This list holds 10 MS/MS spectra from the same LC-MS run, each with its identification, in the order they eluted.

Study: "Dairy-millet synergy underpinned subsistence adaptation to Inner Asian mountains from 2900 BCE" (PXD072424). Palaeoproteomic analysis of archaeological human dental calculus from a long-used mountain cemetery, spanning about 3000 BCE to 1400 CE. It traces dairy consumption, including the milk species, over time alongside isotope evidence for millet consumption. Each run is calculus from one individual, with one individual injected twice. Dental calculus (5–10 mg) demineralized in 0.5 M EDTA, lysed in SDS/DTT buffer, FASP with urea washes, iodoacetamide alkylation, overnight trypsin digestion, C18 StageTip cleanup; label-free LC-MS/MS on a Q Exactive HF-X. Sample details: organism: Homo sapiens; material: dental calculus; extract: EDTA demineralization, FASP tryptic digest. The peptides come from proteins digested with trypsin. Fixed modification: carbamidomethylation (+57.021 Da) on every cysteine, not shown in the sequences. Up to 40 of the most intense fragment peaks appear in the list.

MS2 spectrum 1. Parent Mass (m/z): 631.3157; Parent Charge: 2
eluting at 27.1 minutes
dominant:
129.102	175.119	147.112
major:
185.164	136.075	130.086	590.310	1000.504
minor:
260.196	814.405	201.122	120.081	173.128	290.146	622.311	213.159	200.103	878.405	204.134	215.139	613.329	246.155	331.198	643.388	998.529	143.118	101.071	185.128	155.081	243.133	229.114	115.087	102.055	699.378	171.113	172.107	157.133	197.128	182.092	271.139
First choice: QAALDEM(+15.99)VAAAR (confidence 90%)
Matched peaks: 175.12 is y1 | 246.16 is y2 | 878.41 is y8 | 200.10 is b2 | 271.14 is b3 | 699.38 is y7-CH4SO | 814.41 is y8-CH4SO | 998.53 is y10-CH4SO | 182.09 is b2-H2O | 101.07 is a1 | 172.11 is a2 | 622.31 is parent-H2O++ | 102.06 is E immonium

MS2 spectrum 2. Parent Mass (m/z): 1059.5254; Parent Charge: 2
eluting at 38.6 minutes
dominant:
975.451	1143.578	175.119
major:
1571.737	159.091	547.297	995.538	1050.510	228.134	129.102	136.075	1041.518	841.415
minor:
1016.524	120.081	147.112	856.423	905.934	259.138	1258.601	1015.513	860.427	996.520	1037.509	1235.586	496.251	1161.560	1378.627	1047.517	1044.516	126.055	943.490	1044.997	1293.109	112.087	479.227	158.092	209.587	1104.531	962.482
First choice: VQYRPSEDSSLGGFVGYTR (confidence 90%)
Matched peaks: 175.12 is y1 | 496.25 is y4 | 856.42 is y8 | 1143.58 is y11 | 1258.60 is y12 | 1571.74 is y15 | 228.13 is b2 | 547.30 is b4 | 860.43 is b7 | 975.45 is b8 | 158.09 is y1-NH3 | 259.14 is y2-NH3 | 479.23 is y4-NH3 | 1050.51 is parent-H2O++ | 112.09 is R-NH3 immonium | 120.08 is F immonium | 136.08 is Y immonium

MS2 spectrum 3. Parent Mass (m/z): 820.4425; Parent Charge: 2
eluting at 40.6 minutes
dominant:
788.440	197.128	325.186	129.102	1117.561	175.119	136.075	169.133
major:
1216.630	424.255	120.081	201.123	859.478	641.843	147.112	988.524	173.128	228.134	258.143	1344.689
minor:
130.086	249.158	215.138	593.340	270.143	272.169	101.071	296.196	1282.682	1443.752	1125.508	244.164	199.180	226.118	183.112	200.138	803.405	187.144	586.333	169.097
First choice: VPVQVEEAPGFVVNR (confidence 99%)
Matched peaks: 175.12 is y1 | 788.44 is y7 | 859.48 is y8 | 988.52 is y9 | 1117.56 is y10 | 1216.63 is y11 | 1344.69 is y12 | 1443.75 is y13 | 197.13 is b2 | 296.20 is b3 | 424.26 is b4 | 169.13 is a2 | 169.10 is internal-AP | 200.14 is internal-VQ-CO | 226.12 is internal-APG | 228.13 is internal-VQ | 325.19 is internal-PVQ | 101.07 is Q immonium | 120.08 is F immonium

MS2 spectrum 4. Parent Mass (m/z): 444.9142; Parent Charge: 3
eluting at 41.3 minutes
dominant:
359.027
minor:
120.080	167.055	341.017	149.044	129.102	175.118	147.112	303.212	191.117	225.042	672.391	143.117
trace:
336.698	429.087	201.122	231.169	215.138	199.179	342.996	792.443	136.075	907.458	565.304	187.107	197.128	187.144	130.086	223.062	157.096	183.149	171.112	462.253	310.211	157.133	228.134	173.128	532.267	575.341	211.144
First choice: VGLGVDNIFDKR (confidence 99%)
Matched peaks: 175.12 is y1 | 303.21 is y2 | 565.30 is y4 | 907.46 is y7 | 157.10 is b2 | 129.10 is a2 | 120.08 is F immonium

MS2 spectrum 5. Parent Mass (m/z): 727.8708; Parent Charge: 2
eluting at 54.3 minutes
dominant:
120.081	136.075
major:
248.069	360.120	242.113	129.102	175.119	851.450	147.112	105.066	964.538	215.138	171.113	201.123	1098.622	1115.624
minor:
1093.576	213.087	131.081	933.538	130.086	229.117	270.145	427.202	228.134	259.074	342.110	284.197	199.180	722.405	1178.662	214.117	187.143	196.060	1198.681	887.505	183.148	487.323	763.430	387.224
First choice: EM(+15.99)TLIELSEFVK (confidence 90%)
Matched peaks: 147.11 is y1 | 722.41 is y6 | 851.45 is y7 | 964.54 is y8 | 1178.66 is y10 | 129.10 is y1-H2O | 130.09 is y1-NH3 | 213.09 is b2-CH4SO | 259.07 is b2-H2O | 360.12 is b3-H2O | 120.08 is F immonium

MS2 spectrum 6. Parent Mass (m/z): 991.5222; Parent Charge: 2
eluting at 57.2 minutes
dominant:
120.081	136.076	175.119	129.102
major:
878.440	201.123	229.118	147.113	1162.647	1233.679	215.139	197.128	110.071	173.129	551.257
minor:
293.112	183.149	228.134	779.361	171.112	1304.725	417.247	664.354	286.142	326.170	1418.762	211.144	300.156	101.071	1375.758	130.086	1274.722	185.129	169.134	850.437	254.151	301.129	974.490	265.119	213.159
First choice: SLYEANAAGTDFVLILER (confidence 90%)
Matched peaks: 175.12 is y1 | 417.25 is y3 | 1162.65 is y10 | 1233.68 is y11 | 1304.73 is y12 | 1418.76 is y13 | 201.12 is b2 | 173.13 is a2 | 213.16 is internal-VL | 265.12 is internal-YE-CO | 293.11 is internal-YE | 120.08 is F immonium | 136.08 is Y immonium

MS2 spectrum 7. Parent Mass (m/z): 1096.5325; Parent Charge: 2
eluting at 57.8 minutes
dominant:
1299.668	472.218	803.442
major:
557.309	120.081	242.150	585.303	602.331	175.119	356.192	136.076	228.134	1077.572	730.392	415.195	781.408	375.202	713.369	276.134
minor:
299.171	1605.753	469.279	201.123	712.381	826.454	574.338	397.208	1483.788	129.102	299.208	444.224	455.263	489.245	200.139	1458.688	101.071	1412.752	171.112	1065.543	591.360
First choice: VTTDAVFTEYFDPDVFVAR (confidence 90%)
Matched peaks: 175.12 is y1 | 591.36 is y5 | 803.44 is y7 | 1065.54 is y9 | 1458.69 is y12 | 1605.75 is y13 | 201.12 is b2 | 574.34 is y5-NH3 | 120.08 is F immonium | 136.08 is Y immonium

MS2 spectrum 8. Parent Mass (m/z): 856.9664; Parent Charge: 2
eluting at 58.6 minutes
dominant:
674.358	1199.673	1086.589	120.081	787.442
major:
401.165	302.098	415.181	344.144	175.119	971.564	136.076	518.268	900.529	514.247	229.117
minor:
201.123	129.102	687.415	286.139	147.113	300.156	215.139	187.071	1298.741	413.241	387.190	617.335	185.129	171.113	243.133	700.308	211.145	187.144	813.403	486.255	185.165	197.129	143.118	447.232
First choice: IDDAVIDALIGVANSAR (confidence 99%)
Matched peaks: 175.12 is y1 | 447.23 is y4 | 518.27 is y5 | 617.34 is y6 | 674.36 is y7 | 787.44 is y8 | 900.53 is y9 | 971.56 is y10 | 1086.59 is y11 | 1199.67 is y12 | 1298.74 is y13 | 229.12 is b2 | 344.14 is b3 | 415.18 is b4 | 514.25 is b5 | 813.40 is b8 | 201.12 is a2 | 387.19 is a4 | 486.26 is a5 | 143.12 is internal-AV-CO | 171.11 is internal-AV | 185.13 is internal-AL | 187.07 is internal-DA | 286.14 is internal-DAV | 300.16 is internal-IDA | 302.10 is internal-DDA | 401.17 is internal-DDAV | 413.24 is internal-IDAL

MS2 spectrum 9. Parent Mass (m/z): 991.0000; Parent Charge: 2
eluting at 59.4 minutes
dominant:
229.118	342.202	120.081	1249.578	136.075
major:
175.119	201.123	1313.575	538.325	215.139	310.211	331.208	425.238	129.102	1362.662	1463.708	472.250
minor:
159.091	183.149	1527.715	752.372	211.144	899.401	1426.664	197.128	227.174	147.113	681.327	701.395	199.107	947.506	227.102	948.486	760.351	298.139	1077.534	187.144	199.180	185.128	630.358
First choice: DILLTIGNEIM(+15.99)ASANSFR (confidence 90%)
Matched peaks: 175.12 is y1 | 681.33 is y6 | 752.37 is y7 | 899.40 is y8 | 229.12 is b2 | 342.20 is b3 | 948.49 is y9-CH4SO | 1077.53 is y10-CH4SO | 538.33 is b5-H2O | 201.12 is a2 | 120.08 is F immonium

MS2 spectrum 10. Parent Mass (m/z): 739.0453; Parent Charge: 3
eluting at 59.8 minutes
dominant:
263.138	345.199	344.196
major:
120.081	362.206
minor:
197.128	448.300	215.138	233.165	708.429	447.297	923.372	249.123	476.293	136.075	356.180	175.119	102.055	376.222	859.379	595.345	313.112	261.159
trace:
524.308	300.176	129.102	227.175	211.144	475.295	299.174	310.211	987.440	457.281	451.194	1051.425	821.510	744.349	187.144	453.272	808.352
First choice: APLLEAIITELQDEDLM(+15.99)ER (confidence 90%)
Matched peaks: 175.12 is y1 | 451.19 is y3 | 808.35 is y6 | 923.37 is y7 | 1051.43 is y8 | 524.31 is b5 | 595.35 is b6 | 708.43 is b7 | 821.51 is b8 | 744.35 is y6-CH4SO | 859.38 is y7-CH4SO | 987.44 is y8-CH4SO | 102.06 is E immonium